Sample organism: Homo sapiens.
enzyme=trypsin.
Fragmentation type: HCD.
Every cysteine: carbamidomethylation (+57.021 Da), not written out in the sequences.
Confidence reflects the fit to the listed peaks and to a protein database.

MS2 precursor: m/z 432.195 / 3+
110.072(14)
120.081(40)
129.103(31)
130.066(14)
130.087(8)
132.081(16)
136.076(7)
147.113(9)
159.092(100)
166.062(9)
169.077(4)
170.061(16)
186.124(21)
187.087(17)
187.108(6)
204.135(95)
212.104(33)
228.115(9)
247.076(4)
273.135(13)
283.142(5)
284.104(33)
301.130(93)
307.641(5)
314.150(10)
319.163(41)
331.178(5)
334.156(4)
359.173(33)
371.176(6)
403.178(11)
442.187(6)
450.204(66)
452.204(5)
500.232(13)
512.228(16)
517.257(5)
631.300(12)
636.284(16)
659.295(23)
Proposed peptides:
  YHPNFWMDGK 0.99
PTMs: none
Formula: C61H79N15O15S
Calculated mass: 1293.5601 Da
Intensity explained: 79%
Cleavages seen: 7 of 9
Measured neutral mass: 1293.563 Da
Assigned peaks:
- imm W, 159.092
- y2, 204.135
- b2, 301.130
- y4, 450.204
- y3, 319.163
- imm F, 120.081
- PNF internal, 359.173
- PN internal, 212.104
- y1-H2O, 129.103
- b5, 659.295
- y2-H2O, 186.124
- y5, 636.284
- b4, 512.228
- imm H, 110.072
- a2, 273.135
- a5, 631.300
- y1, 147.113
- y1-NH3, 130.087
- imm Y, 136.076
- y2-NH3, 187.108
- FW internal, 334.156
- MD internal, 247.076